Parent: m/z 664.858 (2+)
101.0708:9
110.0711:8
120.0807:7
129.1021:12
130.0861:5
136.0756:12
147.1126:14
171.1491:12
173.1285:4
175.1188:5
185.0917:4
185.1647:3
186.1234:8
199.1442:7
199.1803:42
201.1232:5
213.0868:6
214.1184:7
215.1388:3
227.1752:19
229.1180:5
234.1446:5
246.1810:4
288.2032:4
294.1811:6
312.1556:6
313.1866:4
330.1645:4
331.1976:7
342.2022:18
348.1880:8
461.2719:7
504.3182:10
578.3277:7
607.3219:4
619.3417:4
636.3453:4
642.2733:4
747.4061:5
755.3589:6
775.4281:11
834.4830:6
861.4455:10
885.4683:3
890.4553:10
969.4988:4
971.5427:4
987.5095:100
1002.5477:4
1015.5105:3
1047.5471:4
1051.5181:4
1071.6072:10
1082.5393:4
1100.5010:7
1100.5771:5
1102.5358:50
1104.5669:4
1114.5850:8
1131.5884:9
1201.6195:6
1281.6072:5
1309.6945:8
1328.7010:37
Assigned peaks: y1 +K = 147.1126, y2 +S = 234.1446, y3 +N = 348.1880, y4 +I = 461.2719, y7 +SNL = 775.4281, y8 +D = 890.4553, y9 +P = 987.5095, y10 +D = 1102.5358, b2 +LL = 227.1752, b3 +D = 342.2022, b7 = 755.3589, y1-H2O = 129.1021, y1-NH3 = 130.0861, y9-H2O = 969.4988, a2 = 199.1803, precursor = 1328.7010, internal-DP-CO = 185.0917, internal-LD-CO = 201.1232, internal-DP = 213.0868, internal-LD = 229.1180
Best match: LLDPDSNLINSK
Reliability: 99%
PTMs: none | Theoretical neutral mass: 1327.6983 Da | Explained intensity: 58% | Cleavages seen: 9 of 11 | Neutral mass: 1327.701 Da

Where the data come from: organism=Nicotiana benthamiana. Conditions of this sample: material: leaf nuclear fractions and isolated Cajal bodies; extract: fluorescence-activated sorted nuclei and particles, crosslink reversed; method: label-free, Orbitrap Exploris 480, top20 HCD; pooled peak list. Digestion of the proteins employed trypsin. Fragment m/z values are singly charged equivalents where a charge could be assigned, and as recorded otherwise.